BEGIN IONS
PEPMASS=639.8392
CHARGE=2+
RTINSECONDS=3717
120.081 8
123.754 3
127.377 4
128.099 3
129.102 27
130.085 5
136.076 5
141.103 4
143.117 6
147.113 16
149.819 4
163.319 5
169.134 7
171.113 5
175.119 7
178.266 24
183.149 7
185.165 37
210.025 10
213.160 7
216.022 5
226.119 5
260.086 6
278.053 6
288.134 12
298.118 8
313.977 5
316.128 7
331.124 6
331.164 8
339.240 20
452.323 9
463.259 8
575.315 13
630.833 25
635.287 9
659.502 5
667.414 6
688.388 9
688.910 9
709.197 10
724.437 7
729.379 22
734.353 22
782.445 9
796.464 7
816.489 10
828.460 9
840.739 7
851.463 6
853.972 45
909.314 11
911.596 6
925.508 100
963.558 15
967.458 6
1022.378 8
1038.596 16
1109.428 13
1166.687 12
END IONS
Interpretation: EWFKIEDAIK - high, 99%
Error: -1.4 ppm
Backbone bonds with an ion: 5 of 9
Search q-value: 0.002
Residues the ladder does not order: E1-W2, E6-I9
Peak assignments: imm F (120.081), y1-H2O (129.102), y1-NH3 (130.085), y1 (147.113), a2 (288.134), b2-H2O (298.118), b2 (316.128), y5 (575.315), prec-H2O²⁺ (630.833), y6 (688.388), y7 (816.489), y8 (963.558)
Probably co-isolated: VLDSGAPIKIPVGPETLGR [z=3] - y1 (175.119), b2 (213.160), y8 (828.460), y9 (925.508), y10 (1038.596), y11 (1166.687)

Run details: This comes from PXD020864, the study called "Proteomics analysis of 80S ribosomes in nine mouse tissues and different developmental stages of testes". Sample from Mus musculus. The study profiles the protein composition of 80S monosomes purified from nine adult mouse tissues to look for tissue-specific ribosome heterogeneity. It also profiles testes at 1, 2, 3 and 4 weeks after birth to follow ribosome composition during testis development. Recorded for this sample: material: brain; time: adult; extract: 80S ribosome (monosome) proteins. The peptides come from proteins digested with trypsin. Precursors were fragmented using HCD; instrument: Orbitrap Fusion Lumos.